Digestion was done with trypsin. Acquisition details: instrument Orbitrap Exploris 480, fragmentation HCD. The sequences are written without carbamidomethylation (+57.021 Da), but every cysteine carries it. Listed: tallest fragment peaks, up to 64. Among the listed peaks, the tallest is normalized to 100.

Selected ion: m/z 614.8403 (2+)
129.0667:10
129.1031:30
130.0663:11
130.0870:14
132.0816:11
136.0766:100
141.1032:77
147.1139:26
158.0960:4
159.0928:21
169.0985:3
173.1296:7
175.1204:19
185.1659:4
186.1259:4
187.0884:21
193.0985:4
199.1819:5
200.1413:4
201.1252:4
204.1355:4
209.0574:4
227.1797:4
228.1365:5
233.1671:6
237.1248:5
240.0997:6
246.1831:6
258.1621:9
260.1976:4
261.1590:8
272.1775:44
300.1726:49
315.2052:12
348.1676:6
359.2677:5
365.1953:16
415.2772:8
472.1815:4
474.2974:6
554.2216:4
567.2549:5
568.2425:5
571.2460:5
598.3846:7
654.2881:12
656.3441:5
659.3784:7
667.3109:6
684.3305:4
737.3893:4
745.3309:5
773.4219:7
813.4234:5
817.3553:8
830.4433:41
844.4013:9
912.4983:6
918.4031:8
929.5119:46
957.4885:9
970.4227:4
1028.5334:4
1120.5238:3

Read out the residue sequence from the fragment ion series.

Converting the precursor at m/z 614.8403 (2+) to neutral mass gives 1227.666 Da.

We read the y series from the C-terminus, starting from water plus a proton (19.018):
y1 147.1139: +128.0961 = K
y2 246.1831: +99.0692 = V
y3 359.2677: +113.0846 = L/I
y4 474.2974: +115.0297 = D
y6 659.3784: +185.0810 = a gap that fits A + N, or G + Q (order open)
y7 773.4219: +114.0435 = N
y8 830.4433: +57.0214 = G
y9 929.5119: +99.0686 = V
From the last y ion to the intact peptide (MH+): 299.16 = a gap that fits L/I + W (order open)

Putting the steps together: [299.16]VGN[185.0810]DLVK. This is not a full sequence. Each L may be isoleucine.

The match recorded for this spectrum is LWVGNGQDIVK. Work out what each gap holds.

The gap of 299.16 is LW, calculated 299.163.
The gap of 185.0810 is GQ, calculated 185.080.
Whole peptide: calculated 1227.661 Da, measured 1227.666.

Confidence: firm, 99%
Ion assignments: 129.10 -> y1-H2O; 130.09 -> y1-NH3; 147.11 -> y1; 159.09 -> imm W; 246.18 -> y2; 272.18 -> a2; 300.17 -> b2; 359.27 -> y3; 474.30 -> y4; 659.38 -> y6; 773.42 -> y7; 813.42 -> y8-NH3; 830.44 -> y8; 929.51 -> y9